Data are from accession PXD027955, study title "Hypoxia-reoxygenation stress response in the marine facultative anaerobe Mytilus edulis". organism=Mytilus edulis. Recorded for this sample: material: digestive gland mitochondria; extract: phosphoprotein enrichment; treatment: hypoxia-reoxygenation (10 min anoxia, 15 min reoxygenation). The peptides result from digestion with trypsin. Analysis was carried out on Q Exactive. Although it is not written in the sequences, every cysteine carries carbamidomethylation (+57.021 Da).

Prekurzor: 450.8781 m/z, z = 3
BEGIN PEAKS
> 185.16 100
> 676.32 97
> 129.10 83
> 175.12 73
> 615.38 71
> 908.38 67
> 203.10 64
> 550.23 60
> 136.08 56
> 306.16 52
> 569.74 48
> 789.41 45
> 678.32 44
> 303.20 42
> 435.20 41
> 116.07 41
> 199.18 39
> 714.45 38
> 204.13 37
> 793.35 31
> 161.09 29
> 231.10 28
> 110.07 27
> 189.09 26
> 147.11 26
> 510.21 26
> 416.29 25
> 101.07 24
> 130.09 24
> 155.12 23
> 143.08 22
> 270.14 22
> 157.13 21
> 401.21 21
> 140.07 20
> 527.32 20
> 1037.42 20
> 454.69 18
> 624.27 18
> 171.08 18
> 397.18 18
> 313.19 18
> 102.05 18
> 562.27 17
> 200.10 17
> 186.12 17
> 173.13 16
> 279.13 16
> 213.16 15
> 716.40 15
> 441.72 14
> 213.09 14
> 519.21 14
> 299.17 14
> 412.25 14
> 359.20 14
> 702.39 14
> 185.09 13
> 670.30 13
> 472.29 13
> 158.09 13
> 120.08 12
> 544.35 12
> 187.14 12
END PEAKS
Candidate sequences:
#1 VITEDDKDEMR (99%)
Mass error: -0.6 ppm
Bonds covered: 9 of 10
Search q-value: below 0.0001
Precursor neutral mass: 1349.612 Da
Residues whose order the peaks leave open: V1-I2
Annotated peaks:
185.16	a2+
175.12	y1+
908.38	y7+
550.23	y4+
306.16	y2+
569.74	y9++
678.32	y5+
435.20	y3+
793.35	y6+
510.21	y8-H2O++
1037.42	y8+
454.69	y7++
397.18	y6++
102.05	imm E
213.16	b2+
519.21	y8++
158.09	y1-NH3+